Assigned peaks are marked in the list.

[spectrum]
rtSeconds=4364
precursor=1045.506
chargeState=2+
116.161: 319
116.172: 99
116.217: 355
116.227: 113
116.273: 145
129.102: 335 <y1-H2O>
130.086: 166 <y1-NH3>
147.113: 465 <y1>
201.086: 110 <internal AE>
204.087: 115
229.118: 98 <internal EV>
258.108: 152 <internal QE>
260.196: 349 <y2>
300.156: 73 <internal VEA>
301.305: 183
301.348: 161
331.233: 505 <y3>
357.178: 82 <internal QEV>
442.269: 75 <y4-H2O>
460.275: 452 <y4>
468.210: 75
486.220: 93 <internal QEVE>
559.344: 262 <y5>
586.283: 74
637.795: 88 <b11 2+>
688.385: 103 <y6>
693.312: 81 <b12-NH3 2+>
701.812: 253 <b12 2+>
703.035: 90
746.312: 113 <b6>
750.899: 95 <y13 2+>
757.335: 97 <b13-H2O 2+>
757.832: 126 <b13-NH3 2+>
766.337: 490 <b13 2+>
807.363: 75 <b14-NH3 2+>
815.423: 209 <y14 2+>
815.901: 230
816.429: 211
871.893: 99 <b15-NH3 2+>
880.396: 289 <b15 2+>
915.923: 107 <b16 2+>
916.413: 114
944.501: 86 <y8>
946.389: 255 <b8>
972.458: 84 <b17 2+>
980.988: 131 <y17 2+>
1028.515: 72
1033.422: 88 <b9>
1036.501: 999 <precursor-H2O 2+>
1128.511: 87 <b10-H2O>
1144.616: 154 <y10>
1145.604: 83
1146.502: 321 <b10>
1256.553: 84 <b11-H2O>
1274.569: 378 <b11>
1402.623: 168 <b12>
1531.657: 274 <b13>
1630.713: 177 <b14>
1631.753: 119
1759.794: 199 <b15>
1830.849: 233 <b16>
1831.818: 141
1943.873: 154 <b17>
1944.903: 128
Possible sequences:
  EMAEERAESLQQEVEALK 99%
Calculated mass: 2088.9997 Da | Intensity explained: 77% | Bonds covered: 14 of 17 | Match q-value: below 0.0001 | Source protein: Dynactin subunit 1 (Dctn1, O08788) | Location: 312-329 | Residues the ladder does not order: M2-E4, A7-E8

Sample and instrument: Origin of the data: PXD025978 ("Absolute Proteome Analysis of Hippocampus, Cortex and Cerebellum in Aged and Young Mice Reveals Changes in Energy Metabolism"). Source species: Mus musculus. The sample: strain: C57BL/10J; extract: SDS lysate, MED FASP LysC and trypsin digest. The digest was prepared with trypsin. Instrument: Q Exactive HF; fragmentation: HCD.